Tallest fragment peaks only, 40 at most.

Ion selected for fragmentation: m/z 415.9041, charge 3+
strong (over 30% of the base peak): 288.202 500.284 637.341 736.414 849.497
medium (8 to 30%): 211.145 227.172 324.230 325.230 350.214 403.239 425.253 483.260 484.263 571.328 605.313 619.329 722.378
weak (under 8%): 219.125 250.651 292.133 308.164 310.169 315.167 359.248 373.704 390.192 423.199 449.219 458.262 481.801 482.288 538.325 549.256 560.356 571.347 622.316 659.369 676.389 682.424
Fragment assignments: y2 288.202 | y4 500.284 | y5 637.341 | y6 736.414 | y7 849.497 | y7++ 425.253 | y8++ 481.801 | y4-NH3 483.260 | y5-H2O 619.329 | y5-H2O++ 310.169 | internal PI 211.145 | internal PII 324.230 | internal VHPD 449.219 | internal PIIVH 560.356
Top candidate: ADPIIVHPDIR [99%]
Modifications: none | Elemental formula: C56H92N16O16 | Monoisotopic mass: 1244.6877 Da | Mass error: +2.2 ppm | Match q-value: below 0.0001 | Order taken from the database: A1-P3, P8-D9, I10-R11

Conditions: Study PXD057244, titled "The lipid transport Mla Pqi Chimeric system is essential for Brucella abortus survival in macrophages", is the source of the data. Taxon: Brucella abortus. Sample conditions: material: cell lysate; extract: Strep-tag affinity pull-down of MpcA (MagStrep XT beads). Proteins were subjected to digestion with trypsin. Instrument used: timsTOF Pro.